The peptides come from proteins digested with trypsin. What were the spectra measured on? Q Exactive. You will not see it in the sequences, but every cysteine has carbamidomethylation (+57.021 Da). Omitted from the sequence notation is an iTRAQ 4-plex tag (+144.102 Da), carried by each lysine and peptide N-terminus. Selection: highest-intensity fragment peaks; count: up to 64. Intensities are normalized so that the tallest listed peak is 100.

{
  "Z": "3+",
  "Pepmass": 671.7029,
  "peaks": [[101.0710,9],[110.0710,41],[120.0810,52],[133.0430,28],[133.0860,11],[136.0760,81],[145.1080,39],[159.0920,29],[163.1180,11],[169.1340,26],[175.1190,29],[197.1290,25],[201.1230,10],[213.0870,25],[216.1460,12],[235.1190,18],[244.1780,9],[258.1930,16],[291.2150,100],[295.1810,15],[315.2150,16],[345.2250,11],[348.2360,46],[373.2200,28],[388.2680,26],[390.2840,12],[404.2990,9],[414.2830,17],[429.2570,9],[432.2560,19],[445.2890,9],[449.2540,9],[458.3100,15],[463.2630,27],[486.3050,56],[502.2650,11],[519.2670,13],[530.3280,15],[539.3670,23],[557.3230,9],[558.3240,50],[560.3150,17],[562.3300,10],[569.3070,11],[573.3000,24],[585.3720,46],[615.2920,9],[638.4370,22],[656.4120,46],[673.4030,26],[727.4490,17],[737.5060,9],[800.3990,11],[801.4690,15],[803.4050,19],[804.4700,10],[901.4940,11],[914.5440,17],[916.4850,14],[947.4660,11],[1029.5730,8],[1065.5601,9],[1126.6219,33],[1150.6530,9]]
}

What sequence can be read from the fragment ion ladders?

The precursor has m/z 671.7029 and charge 3+, which gives a neutral mass of 2012.087 Da.

y ions in order from the C-terminus, measured from water plus a proton (19.018):
y1 175.1190: +156.1012 = R
y? 432.2560: +257.1370 = tentatively R + T, order unknown
y? 560.3150: +128.0590 = Q
y? 673.4030: +113.0880 = L/I
y? 801.4690: +128.0660 = Q
y? 914.5440: +113.0750 = L/I
y? 1029.5730: +115.0290 = D
y? 1126.6219: +97.0489 = P
Last y ion to whole peptide (MH+): 886.47 = a stretch of undetermined residues

Here is the b series, read from the N-terminus and starting from a proton (1.007):
b2 373.2200: +372.2127 = tentatively D + L/I, or E + V, or M + P, after taking off the terminal +144.10, order unknown
b3 486.3050: +113.0850 = L/I
b4 585.3720: +99.0670 = V
b5 656.4120: +71.0400 = A
b6 727.4490: +71.0370 = A

The complement of y 1126.6219 lies 160.03 from b 727.4490: C(+57.02)

Putting the steps together: [372.2127]LVAACPDLQLQ[257.1370]R. This is not a full sequence. Each L may be isoleucine.

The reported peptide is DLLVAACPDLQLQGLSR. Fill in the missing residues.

Gap 372.2127 -> (+144.10)-DL (372.213)
Gap 257.1370 -> GLS (257.138)
Its calculated mass is 2012.085 Da, and the precursor gives 2012.087.

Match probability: 98%
Peak labels: 175.12 y1+, 432.26 y4+, 560.32 y5+, 673.40 y6+, 801.47 y7+, 914.54 y8+, 1029.57 y9+, 1126.62 y10+, 373.22 b2+, 486.31 b3+, 585.37 b4+, 656.41 b5+, 727.45 b6+, 345.23 a2+, 458.31 a3+, 101.07 immonium Q, 133.04 immonium C(cam), 145.11 whole tag